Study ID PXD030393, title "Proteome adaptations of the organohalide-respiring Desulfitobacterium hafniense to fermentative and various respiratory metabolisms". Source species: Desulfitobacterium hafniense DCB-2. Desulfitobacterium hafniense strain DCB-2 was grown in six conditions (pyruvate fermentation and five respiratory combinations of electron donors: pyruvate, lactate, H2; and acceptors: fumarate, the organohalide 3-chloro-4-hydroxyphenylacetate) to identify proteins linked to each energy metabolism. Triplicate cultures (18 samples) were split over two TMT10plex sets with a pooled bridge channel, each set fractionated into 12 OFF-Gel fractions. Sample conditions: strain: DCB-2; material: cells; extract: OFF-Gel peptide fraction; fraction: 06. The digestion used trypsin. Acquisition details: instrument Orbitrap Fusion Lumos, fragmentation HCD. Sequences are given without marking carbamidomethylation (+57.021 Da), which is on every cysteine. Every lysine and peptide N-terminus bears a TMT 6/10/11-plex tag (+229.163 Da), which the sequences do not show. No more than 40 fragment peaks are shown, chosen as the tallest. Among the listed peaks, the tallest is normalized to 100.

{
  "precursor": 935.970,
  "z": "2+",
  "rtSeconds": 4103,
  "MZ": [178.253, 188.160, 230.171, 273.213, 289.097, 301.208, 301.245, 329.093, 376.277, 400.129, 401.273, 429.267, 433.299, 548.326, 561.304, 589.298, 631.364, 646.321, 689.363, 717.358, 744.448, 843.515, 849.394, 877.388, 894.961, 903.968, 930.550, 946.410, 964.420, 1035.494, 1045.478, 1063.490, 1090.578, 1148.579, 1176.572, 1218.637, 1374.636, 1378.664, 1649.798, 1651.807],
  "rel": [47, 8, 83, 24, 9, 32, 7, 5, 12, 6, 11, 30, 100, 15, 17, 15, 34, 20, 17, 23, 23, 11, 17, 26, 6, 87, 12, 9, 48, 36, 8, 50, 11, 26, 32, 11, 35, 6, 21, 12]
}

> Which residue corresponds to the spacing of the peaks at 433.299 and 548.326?
A residue mass of 115.027, that of aspartate (D), matches the observed gap of 115.027.

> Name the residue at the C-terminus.
Lysine (K).

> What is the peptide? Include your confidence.
1) AQCGACSVIM[Oxidation]DGK	0.99

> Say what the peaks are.
tag ion 230.171 | a1 273.213 | int QC 289.097 | b1 301.208 | y1 376.277 | a2 401.273 | b2 429.267 | y2 433.299 | y3 548.326 | a3 561.304 | b3 589.298 | y4-CH4SO 631.364 | b4 646.321 | a5 689.363 | b5 717.358 | y5-CH4SO 744.448 | y6-CH4SO 843.515 | a6 849.394 | b6 877.388 | precursor-CH4SO(2+) 903.968 | y7-CH4SO 930.550 | b7-H2O 946.410 | b7 964.420 | a8 1035.494 | b8-H2O 1045.478 | b8 1063.490 | y8-CH4SO 1090.578 | a9 1148.579 | b9 1176.572 | y10-CH4SO 1218.637 | b11-CH4SO 1374.636 | y11-CH4SO 1378.664